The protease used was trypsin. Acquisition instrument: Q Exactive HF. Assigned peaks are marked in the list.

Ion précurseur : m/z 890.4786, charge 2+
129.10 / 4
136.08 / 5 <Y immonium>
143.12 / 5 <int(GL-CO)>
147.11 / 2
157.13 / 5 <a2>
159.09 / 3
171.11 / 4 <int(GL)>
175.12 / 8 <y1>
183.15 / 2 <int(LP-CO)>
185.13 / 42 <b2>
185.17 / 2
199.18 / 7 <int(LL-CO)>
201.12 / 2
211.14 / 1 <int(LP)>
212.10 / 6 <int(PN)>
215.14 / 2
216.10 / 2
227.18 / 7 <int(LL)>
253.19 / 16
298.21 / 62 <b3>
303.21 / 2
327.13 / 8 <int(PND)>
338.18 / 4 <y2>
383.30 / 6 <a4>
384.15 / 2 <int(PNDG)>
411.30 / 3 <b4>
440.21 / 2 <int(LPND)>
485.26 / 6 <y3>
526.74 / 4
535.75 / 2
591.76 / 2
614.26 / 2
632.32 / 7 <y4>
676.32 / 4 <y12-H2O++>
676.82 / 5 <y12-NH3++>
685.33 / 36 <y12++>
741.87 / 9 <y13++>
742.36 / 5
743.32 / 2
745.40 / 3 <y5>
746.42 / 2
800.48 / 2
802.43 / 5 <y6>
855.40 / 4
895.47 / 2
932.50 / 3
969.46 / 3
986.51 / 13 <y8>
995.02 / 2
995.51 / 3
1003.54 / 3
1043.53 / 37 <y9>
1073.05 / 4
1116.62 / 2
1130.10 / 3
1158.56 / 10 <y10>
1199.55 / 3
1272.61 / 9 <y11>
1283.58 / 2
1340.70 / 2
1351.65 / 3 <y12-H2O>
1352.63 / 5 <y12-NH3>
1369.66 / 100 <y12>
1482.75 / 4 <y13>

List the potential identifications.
{"LALLPNDGPSGLFFYR": "confident"}

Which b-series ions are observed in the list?
b2, b3 and b4.

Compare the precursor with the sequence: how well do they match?
Calculated m/z 890.4751 implies an error of +4.0 ppm.

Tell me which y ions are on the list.
y1, y2, y3, y4, y5, y6, y8, y9, y10, y11, y12 and y13.

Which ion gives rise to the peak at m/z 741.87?
The signal at m/z 741.87 is annotated y13++: the last 13 residues (LPNDGPSGLFFYR), charge 2+.